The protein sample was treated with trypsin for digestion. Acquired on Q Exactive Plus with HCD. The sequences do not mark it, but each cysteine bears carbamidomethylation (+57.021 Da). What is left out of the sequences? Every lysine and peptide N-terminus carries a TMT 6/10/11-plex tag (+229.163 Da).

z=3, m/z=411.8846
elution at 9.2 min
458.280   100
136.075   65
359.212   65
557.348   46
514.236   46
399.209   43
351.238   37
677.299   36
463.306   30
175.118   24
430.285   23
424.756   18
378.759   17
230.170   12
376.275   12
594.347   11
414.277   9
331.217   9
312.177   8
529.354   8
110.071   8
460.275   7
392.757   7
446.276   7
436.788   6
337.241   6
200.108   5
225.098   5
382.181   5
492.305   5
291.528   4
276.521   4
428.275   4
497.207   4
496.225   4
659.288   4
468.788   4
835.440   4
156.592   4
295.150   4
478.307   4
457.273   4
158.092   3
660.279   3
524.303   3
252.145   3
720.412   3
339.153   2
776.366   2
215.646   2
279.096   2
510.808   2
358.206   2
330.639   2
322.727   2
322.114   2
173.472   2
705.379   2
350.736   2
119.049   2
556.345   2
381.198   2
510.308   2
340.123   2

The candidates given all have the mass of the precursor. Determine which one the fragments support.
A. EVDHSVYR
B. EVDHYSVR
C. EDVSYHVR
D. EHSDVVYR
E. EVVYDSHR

Which one? E, EVVYDSHR. Number of matched b and y ions: 5 for A, 4 for B, 2 for C, 3 for D and 14 for E.

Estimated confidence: 0.99
Annotation: 110.071 Imm-H | 136.075 Imm-Y | 156.592 y2(2+) | 158.092 y1-17 | 175.118 y1 | 200.108 y3(2+) | 225.098 int. SH | 230.170 intact tag | 279.096 int. YD | 295.150 y2-17 | 312.177 y2 | 322.114 int. DSH-18 | 330.639 y5-17(2+) | 331.217 a1 | 339.153 y5(2+) | 340.123 int. DSH | 359.212 b1 | 381.198 y3-18 | 382.181 y3-17 | 399.209 y3 | 430.285 a2 | 458.280 b2 | 496.225 y4-18 | 497.207 y4-17 | 514.236 y4 | 529.354 a3 | 557.348 b3 | 659.288 y5-18 | 677.299 y5 | 720.412 b4 | 776.366 y6 | 835.440 b5